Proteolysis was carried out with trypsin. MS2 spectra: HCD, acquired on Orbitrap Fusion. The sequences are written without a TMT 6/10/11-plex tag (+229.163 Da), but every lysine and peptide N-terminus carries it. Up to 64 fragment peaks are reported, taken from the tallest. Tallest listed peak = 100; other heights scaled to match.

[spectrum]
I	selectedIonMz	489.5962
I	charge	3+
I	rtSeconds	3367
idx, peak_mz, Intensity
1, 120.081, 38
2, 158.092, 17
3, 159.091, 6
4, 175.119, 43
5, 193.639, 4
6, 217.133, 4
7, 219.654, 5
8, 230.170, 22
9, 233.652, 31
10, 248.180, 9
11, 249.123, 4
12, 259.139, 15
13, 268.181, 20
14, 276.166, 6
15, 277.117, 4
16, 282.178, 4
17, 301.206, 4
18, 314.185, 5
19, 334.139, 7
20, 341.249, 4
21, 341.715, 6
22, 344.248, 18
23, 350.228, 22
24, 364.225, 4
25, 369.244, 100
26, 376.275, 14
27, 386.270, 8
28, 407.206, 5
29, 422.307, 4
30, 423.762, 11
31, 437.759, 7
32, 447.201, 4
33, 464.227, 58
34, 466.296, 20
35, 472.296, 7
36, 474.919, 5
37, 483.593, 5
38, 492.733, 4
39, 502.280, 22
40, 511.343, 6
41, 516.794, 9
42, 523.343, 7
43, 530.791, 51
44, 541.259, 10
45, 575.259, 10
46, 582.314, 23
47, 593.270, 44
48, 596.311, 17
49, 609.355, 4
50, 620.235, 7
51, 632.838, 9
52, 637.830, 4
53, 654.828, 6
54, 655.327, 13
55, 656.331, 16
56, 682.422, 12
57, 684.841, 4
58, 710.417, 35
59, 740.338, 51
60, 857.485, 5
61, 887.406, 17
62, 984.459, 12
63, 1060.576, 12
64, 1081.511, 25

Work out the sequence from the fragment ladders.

With a charge of 3+, the precursor at m/z 489.5962 amounts to 1465.767 Da as a neutral molecule.

Start at 19.018 (water plus a proton) and follow the y series from the C-terminus:
y1 175.119: +156.101 = R
y2 276.166: +101.047 = T
y3 407.206: +131.040 = M
y4 464.227: +57.021 = G
y5 593.270: +129.043 = E
y6 740.338: +147.068 = F
y7 887.406: +147.068 = F
y8 984.459: +97.053 = P
y9 1081.511: +97.052 = P
What is left from the last y ion to MH+: 385.26 = R with the terminal +229.16

b ladder as read from the N-terminus, with a proton (1.007) as the base:
b1 386.270: +385.263 = R with the terminal +229.16
b? 1060.576: +674.306 = an unread stretch
MH+ less water exceeds the last b ion by 388.19, corresponding to an unread stretch

With a calculated mass of 1465.770 Da, RPPFFEGMTR is the matched peptide.

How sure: confident
Explained peaks: 120.081 immonium F, 158.092 y1-NH3, 175.119 y1, 193.639 b1 2+, 230.170 intact tag, 233.652 b2-NH3 2+, 249.123 internal-FE-CO, 259.139 y2-NH3, 276.166 y2, 277.117 internal-FE, 282.178 b3-NH3 2+, 334.139 internal-FEG, 364.225 b4 2+, 386.270 b1, 407.206 y3, 437.759 b5 2+, 447.201 y4-NH3, 464.227 y4, 466.296 b2-NH3, 483.593 p-H2O 3+, 492.733 y8 2+, 502.280 b6 2+, 530.791 b7 2+, 541.259 y9 2+, 575.259 y5-H2O, 593.270 y5, 596.311 b8 2+, 637.830 b9-H2O 2+, 710.417 b4-NH3, 740.338 y6, 857.485 b5-NH3, 887.406 y7, 984.459 y8, 1060.576 b7, 1081.511 y9